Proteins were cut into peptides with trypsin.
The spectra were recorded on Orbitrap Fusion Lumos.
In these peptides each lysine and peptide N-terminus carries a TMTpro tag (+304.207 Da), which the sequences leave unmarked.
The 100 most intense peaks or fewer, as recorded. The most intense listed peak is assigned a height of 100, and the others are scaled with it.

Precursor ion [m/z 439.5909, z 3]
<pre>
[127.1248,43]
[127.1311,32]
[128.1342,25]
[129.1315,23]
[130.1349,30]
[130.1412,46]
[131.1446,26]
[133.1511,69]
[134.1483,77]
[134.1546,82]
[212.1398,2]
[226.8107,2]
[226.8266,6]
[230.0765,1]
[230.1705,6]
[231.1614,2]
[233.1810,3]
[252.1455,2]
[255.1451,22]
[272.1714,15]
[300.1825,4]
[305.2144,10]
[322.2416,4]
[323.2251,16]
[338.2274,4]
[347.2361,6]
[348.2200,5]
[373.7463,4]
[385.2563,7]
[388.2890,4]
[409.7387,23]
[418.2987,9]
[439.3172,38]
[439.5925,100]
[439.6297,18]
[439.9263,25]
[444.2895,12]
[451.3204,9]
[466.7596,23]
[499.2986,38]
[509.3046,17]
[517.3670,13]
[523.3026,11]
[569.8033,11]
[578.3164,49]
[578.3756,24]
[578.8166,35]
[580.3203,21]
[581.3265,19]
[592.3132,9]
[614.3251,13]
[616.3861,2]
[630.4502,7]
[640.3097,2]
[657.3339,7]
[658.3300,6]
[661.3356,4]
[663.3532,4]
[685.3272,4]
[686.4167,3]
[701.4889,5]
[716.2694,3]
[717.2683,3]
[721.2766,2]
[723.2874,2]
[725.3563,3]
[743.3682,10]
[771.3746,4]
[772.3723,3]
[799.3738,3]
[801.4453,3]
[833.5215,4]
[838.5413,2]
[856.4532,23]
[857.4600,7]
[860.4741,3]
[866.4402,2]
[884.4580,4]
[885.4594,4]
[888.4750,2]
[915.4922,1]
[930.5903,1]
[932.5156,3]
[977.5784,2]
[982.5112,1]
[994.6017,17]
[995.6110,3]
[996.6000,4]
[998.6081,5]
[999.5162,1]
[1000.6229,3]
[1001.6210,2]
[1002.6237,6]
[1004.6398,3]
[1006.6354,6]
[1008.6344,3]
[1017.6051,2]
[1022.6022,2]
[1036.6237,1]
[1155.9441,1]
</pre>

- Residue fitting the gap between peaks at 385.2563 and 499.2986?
  The spacing comes out at 114.0423. That corresponds to asparagine (N), residue mass 114.0429.

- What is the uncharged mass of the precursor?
  Neutral mass = 3 × (m/z − 1.00728) = 1315.751 Da.

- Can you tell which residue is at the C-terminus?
  Arginine [R].

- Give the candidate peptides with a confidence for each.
    RLEDNLPR 99%

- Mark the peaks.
  reporter 127.1248
reporter 127.1311
reporter 128.1342
reporter 129.1315
reporter 130.1349
reporter 130.1412
reporter 131.1446
reporter 133.1511
reporter 134.1483
reporter 134.1546
b1(2+) 231.1614
y2-17 255.1451
y2 272.1714
whole tag 305.2144
y3 385.2563
b4(2+) 409.7387
parent(3+) 439.5925
parent(3+) isotope 439.9263
b5(2+) 466.7596
y4 499.2986
b6(2+) 523.3026
y5 614.3251
b3-17 686.4167
y6-18 725.3563
y6 743.3682
b4-17 801.4453
y7 856.4532
y7 isotope 857.4600
b5-17 915.4922
b5 932.5156

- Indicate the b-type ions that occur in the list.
  b1, b4, b5 and b6.

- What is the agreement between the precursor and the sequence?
  Theoretical m/z = 439.5917, thus error = -1.8 ppm.

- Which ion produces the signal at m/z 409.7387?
  The annotation at m/z 409.7387 is b4(2+), which stands for the first 4 residues (RLED), charge 2+.